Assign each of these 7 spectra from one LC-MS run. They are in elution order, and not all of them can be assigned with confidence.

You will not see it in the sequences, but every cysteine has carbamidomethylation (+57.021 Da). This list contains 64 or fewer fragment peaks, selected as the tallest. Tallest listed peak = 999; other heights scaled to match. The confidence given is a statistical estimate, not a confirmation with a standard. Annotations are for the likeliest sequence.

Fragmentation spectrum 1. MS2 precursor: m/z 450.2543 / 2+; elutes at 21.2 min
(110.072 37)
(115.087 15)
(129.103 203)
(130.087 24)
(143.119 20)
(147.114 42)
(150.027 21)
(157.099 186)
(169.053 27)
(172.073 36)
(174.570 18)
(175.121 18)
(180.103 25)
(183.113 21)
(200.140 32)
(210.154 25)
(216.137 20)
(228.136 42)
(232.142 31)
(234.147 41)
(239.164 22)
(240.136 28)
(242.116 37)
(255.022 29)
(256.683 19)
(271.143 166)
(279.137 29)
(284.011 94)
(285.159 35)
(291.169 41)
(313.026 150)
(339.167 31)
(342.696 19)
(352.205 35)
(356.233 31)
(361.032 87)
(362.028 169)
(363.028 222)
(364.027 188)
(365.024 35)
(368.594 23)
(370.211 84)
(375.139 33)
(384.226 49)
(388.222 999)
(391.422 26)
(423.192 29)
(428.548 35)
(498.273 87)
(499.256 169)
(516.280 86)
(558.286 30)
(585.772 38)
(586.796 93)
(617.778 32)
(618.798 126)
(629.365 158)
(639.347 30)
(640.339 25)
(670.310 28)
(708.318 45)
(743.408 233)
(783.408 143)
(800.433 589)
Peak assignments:
129.103	a2
130.087	y1-NH3
147.114	y1
157.099	b2
172.073	int GN
200.140	int NL-CO
216.137	y2-H2O
228.136	int NL
234.147	y2
242.116	int PGS
271.143	b3
285.159	int GNL
291.169	y3
356.233	a4
370.211	y4-H2O
384.226	b4
388.222	y4
498.273	y5-H2O
499.256	y5-NH3
516.280	y5
629.365	y6
743.408	y7
783.408	y8-NH3
800.433	y8
Best match: VGNLQPGSK (prob. 0.99)
Modified residues: none
Protein match: von Willebrand factor A domain-containing protein 5A (VWA5A, O00534)
Neutral mass: 898.494 Da

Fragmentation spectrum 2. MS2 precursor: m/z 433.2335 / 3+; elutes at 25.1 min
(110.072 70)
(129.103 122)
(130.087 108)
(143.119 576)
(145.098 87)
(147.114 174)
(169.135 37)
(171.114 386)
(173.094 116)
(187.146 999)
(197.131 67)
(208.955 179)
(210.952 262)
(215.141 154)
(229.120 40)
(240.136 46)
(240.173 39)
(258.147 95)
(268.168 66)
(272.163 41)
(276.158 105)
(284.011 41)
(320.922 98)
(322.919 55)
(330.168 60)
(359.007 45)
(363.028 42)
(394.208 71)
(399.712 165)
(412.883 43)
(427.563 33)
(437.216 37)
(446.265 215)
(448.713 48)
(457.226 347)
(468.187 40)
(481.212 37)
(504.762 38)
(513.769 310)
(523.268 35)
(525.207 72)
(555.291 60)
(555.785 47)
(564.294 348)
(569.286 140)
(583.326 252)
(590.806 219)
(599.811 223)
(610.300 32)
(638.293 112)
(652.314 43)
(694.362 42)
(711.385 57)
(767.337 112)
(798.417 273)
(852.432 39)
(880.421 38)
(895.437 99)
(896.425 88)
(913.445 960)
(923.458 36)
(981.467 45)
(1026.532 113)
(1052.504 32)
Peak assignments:
110.072	immonium H
129.103	y1-H2O
130.087	y1-NH3
143.119	a2
145.098	int AT-CO
147.114	y1
171.114	b2
173.094	int AT
187.146	int TI-CO
197.131	int TI-H2O
215.141	int TI
229.120	int ID
258.147	y2-H2O
272.163	b3
276.158	y2
330.168	int TID
399.712	y7++
427.563	precursor-NH3+++
437.216	int HGIE
446.265	y4
448.713	y8-NH3++
457.226	y8++
468.187	int DSQH
504.762	y9-H2O++
513.769	y9++
555.291	y10-H2O++
555.785	y10-NH3++
564.294	y10++
583.326	y5
590.806	y11-H2O++
599.811	y11++
694.362	y6-NH3
711.385	y6
798.417	y7
852.432	b8
895.437	y8-H2O
896.425	y8-NH3
913.445	y8
1026.532	y9
Best match: VATIDSQHGIEK (prob. 0.99)
Modified residues: none
Protein match: von Willebrand factor A domain-containing protein 5A (VWA5A, O00534)
Neutral mass: 1296.679 Da

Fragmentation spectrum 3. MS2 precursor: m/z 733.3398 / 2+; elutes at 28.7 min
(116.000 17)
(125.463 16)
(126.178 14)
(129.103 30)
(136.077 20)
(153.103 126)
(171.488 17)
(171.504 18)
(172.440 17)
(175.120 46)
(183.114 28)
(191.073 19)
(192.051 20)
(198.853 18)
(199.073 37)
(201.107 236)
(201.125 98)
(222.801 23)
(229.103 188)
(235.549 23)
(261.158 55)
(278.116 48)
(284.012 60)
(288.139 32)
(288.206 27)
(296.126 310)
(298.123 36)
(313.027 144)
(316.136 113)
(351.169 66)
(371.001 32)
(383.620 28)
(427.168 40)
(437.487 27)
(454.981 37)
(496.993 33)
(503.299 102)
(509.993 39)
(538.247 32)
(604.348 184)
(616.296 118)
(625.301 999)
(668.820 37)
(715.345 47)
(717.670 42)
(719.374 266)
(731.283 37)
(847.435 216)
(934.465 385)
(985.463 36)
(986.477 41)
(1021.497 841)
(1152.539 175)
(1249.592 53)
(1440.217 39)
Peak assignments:
175.120	y1
199.073	b2-H2O
201.107	int PM-CO
229.103	int PM
288.206	y2
296.126	b3-H2O
298.123	int SPM-H2O
316.136	int SPM
427.168	b4-H2O
503.299	y4
604.348	y5
616.296	y11-H2O++
625.301	y11++
668.820	y12++
719.374	y6
847.435	y7
934.465	y8
1021.497	y9
1152.539	y10
1249.592	y11
Best match: Q(+0.98)SPMSSQDTSQLR (prob. 0.99)
Modified residues: deamidation on Q1
Protein match: von Willebrand factor A domain-containing protein 5A (VWA5A, O00534)
Neutral mass: 1464.665 Da

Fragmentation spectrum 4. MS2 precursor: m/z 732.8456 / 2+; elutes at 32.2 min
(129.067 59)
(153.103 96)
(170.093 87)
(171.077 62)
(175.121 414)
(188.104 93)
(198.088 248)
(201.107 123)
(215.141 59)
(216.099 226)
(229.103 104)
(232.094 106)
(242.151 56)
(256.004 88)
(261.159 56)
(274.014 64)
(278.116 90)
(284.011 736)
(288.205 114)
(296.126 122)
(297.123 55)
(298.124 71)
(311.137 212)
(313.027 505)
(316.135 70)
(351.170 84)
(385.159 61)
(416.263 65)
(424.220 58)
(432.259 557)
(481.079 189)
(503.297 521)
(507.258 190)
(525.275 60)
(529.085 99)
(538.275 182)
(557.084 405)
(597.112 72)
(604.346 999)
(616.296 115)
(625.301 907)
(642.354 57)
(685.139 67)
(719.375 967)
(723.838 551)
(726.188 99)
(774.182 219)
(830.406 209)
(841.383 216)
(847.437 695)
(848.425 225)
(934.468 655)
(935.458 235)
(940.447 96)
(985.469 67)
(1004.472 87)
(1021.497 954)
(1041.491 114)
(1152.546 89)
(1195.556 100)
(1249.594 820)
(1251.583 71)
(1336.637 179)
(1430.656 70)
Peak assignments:
175.121	y1
188.104	a2
198.088	b2-H2O
201.107	int PM-CO
216.099	b2
229.103	int PM
242.151	int QL
288.205	y2
296.126	b3-NH3
298.124	int SPM-H2O
316.135	int SPM
416.263	y3
424.220	y7++
503.297	y4
604.346	y5
616.296	y11-H2O++
625.301	y11++
719.375	y6
723.838	precursor-H2O++
830.406	y7-NH3
847.437	y7
934.468	y8
1004.472	y9-NH3
1021.497	y9
1152.546	y10
1249.594	y11
1336.637	y12
Best match: QSPMSSQDTSQLR (prob. 0.99)
Modified residues: none
Protein match: von Willebrand factor A domain-containing protein 5A (VWA5A, O00534)
Neutral mass: 1463.677 Da

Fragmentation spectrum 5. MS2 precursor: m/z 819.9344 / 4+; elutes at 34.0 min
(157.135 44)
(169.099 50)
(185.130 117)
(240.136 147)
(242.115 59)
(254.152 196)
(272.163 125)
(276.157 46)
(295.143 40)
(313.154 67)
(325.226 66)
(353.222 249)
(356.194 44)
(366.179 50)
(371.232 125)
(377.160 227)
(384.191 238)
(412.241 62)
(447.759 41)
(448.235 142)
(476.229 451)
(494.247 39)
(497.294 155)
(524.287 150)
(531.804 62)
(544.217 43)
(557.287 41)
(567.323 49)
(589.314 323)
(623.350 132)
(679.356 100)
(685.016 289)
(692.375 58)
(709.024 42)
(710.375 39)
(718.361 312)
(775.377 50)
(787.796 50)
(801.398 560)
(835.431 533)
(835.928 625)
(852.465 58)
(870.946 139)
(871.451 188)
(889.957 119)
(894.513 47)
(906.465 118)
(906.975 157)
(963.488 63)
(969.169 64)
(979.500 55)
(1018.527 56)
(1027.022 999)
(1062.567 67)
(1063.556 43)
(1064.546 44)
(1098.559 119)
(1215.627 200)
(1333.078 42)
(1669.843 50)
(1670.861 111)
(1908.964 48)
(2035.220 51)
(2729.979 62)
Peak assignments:
276.157	y2
557.287	y14+++
685.016	y18+++
835.431	y14++
835.928	y14++ M+1
870.946	y15++
871.451	y15++ M+1
906.465	y16++
906.975	y16++ M+1
1018.527	y18-NH3++
1027.022	y18++
1669.843	y14
Best match: (+42.01)-LDQAINDKKRQIAAIHKDLEDTEANKEK (prob. 0.60)
Neutral mass: 3275.708 Da

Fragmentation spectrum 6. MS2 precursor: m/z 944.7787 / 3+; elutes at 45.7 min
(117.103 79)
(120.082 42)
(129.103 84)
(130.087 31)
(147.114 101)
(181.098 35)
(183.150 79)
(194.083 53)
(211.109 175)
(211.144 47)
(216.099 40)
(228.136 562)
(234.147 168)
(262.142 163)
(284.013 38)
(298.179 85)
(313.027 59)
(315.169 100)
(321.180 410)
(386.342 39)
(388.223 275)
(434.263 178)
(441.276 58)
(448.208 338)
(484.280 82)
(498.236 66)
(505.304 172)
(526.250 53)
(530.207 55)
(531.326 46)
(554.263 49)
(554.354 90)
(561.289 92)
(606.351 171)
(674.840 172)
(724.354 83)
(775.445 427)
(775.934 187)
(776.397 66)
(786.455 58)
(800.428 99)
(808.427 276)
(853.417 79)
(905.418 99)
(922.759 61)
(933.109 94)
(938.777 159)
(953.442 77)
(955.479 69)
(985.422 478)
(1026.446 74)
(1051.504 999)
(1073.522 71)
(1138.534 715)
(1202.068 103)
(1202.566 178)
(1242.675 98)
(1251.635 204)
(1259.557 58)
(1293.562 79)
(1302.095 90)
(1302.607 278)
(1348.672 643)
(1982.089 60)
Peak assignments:
129.103	y1-H2O
130.087	y1-NH3
147.114	y1
262.142	y2
298.179	int PLS
315.169	int VQS
448.208	y4
526.250	y9++
561.289	y5
674.840	y12++
724.354	y6
938.777	precursor-H2O+++
1051.504	y9
1138.534	y10
1251.635	y11
1348.672	y12
Best match: DSQHGIEKVQSN(+0.98)CPLSPTEYLGEDK (prob. 0.35) / DSQHGIEKVQ(+0.98)SNCPLSPTEYLGEDK (prob. 0.30) / DSQ(+0.98)HGIEKVQSNCPLSPTEYLGEDK (prob. 0.25)
The peaks do not settle the modification site.
Protein match: von Willebrand factor A domain-containing protein 5A (VWA5A, O00534)
Neutral mass: 2831.314 Da

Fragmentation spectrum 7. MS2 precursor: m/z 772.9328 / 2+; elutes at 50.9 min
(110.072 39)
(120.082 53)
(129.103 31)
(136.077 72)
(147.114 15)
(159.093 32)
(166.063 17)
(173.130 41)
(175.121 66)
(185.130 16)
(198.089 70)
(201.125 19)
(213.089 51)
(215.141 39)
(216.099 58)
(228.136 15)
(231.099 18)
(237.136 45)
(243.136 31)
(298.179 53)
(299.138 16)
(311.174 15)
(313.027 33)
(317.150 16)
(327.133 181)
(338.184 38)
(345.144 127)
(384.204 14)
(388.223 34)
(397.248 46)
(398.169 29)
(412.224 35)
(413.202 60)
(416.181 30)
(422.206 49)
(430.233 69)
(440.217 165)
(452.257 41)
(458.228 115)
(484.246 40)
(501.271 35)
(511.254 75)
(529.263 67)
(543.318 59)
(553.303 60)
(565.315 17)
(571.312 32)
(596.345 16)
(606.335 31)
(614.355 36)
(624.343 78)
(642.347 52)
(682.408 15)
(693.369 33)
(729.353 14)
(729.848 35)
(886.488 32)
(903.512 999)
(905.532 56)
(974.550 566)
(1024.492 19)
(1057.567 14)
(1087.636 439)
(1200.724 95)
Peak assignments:
136.077	immonium Y
175.121	y1
185.130	int LA
198.089	b3-H2O
213.089	int TE-H2O
215.141	int EI-CO
216.099	b3
228.136	int NI
231.099	int TE
243.136	int EI
317.150	a4
327.133	b4-H2O
338.184	y2
345.144	b4
430.233	a5
440.217	b5-H2O
452.257	y7++
458.228	b5
543.318	a6
553.303	b6-H2O
565.315	y4
571.312	b6
614.355	a7
624.343	b7-H2O
642.347	b7
693.369	y5
886.488	y7-NH3
903.512	y7
974.550	y8
1087.636	y9
1200.724	y10
Best match: GGTEILAPLQNIYR (prob. 0.99)
Modified residues: none
Protein match: von Willebrand factor A domain-containing protein 5A (VWA5A, O00534)
Neutral mass: 1543.851 Da

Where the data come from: This sample is of Homo sapiens origin. The method of fragmentation was HCD.